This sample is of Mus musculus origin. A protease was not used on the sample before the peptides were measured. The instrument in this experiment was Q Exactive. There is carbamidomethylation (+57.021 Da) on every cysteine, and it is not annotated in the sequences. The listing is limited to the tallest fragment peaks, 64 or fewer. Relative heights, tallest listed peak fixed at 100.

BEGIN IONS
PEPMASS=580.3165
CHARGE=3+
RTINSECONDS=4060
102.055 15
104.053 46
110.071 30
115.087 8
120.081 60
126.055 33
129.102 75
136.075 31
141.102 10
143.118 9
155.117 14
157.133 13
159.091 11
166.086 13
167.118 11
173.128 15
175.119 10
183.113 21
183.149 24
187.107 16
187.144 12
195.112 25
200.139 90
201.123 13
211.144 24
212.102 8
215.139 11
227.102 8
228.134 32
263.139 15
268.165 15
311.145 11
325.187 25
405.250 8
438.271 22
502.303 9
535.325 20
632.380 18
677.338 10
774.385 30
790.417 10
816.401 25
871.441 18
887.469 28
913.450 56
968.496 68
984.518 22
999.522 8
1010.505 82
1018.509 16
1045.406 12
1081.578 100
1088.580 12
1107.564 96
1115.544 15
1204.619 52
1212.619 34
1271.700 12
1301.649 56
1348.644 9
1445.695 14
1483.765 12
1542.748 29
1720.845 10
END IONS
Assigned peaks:
816.401,y8
913.450,y9
1010.505,y10
1107.564,y11
1204.619,y12
1301.649,y13
228.134,b2
325.187,b3
438.271,b4
535.325,b5
632.380,b6
200.139,a2
405.250,internal PLPP
502.303,internal PLPPP
104.053,imm M
Proposed peptide: NLPLPPPPPPRGGDLMA (almost certain)
Elemental formula: C79H127N21O21S
Bond coverage: 8 of 16
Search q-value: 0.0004
From protein: Heterogeneous nuclear ribonucleoprotein K (Hnrnpk, P61979)
Position in protein: 306-322
Taxon: Mus musculus